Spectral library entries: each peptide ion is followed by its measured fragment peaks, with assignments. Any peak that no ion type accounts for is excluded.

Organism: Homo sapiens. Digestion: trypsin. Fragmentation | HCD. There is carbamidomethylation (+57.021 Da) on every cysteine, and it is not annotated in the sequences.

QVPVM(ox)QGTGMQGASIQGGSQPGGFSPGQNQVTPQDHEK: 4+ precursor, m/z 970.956
101.071 14 a1
104.053 12 M immonium
120.081 18 F immonium
173.128 7 int SI-CO
183.113 8 int SI-H2O
186.087 8 int QG
200.140 30 a2
201.124 8 int SI
228.134 33 b2
242.150 7 int IQ
329.182 7 int SIQ
330.141 4 int QGGS
344.163 9 int PVM(ox)
413.212 5 y3
424.256 10 b4
446.203 4 int PGGFS
472.222 7 int PVM(ox)Q
529.245 4 int PVM(ox)QG
571.288 8 b5
630.289 3 int PVM(ox)QGT
641.638 6 y18 3+
641.973 10 y18 3+ 13C
699.346 7 b6
730.341 9 y13-H2O 2+
739.356 21 y13 2+
753.353 23 y6
756.372 3 b7
782.874 4 y14 2+
794.032 13 y23 3+
854.400 16 y7
857.415 12 b8
914.438 22 b9
953.447 12 y18-NH3 2+
961.954 100 y18 2+
966.457 11 p-H2O 4+
1016.975 3 y19-H2O 2+
1017.469 9 y19-NH3 2+
1045.480 15 b10
1069.505 12 y20 2+
1098.005 20 y21 2+
1117.509 3 y22-H2O 2+
1118.006 9 y22-NH3 2+
1126.519 73 y22 2+
1173.538 16 b11
1181.541 9 y23-H2O 2+
1182.039 43 y23-NH3 2+
1190.551 41 y23 2+
1247.088 15 y24 2+
1282.090 4 y25-NH3 2+
1290.607 21 y25 2+
1301.587 11 b13
1346.127 3 y27-NH3 2+
1354.638 17 y27 2+
1370.618 14 b14-H2O
1388.623 10 b14
1418.658 3 y28 2+
1477.708 13 y13
1484.687 3 b15-NH3
1501.704 6 b15
1564.731 3 y14
1922.880 3 y18
Conf.: good, 95%